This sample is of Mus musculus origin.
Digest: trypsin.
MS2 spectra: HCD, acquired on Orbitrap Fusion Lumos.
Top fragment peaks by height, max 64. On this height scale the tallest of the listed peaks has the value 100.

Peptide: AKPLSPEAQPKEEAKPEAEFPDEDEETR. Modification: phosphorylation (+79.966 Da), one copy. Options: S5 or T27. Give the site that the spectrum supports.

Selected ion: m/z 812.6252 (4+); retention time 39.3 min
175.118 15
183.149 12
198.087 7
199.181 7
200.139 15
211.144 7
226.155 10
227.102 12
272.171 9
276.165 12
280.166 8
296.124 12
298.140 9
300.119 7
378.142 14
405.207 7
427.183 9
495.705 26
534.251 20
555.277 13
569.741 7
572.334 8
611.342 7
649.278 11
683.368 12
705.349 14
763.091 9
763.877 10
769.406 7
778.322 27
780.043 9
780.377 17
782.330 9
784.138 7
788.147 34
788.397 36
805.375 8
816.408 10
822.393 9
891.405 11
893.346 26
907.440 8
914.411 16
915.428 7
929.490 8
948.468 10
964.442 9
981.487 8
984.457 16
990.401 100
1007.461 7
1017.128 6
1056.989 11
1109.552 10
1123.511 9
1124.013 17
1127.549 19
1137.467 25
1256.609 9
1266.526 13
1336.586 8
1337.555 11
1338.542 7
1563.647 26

With the modification on S5 there is a fit to y6 at 778.322, y8 at 990.401 and y13 at 1563.647; with it on T27 there is not. AKPLS(ph)PEAQPKEEAKPEAEFPDEDEETR, with S5 as the site.

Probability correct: 0.99
Peaks accounted for: {"990.401": "y8", "778.322": "y6", "1563.647": "y13", "495.705": "y8++", "893.346": "y7", "1137.467": "y9", "534.251": "y4", "1124.013": "y19++ iso1", "984.457": "b9-H2O", "200.139": "b2", "175.118": "y1", "378.142": "PLS(ph) internal", "1266.526": "y10", "555.277": "PKEEA internal", "276.165": "y2", "183.149": "PL-CO internal", "683.368": "PKEEAK internal", "227.102": "PE internal", "649.278": "y5", "1337.555": "y11", "226.155": "KP internal", "782.330": "y13++", "427.183": "PEAE internal", "298.140": "PEA internal", "1123.511": "y19++", "280.166": "b3-NH3", "211.144": "PL internal", "405.207": "y3"}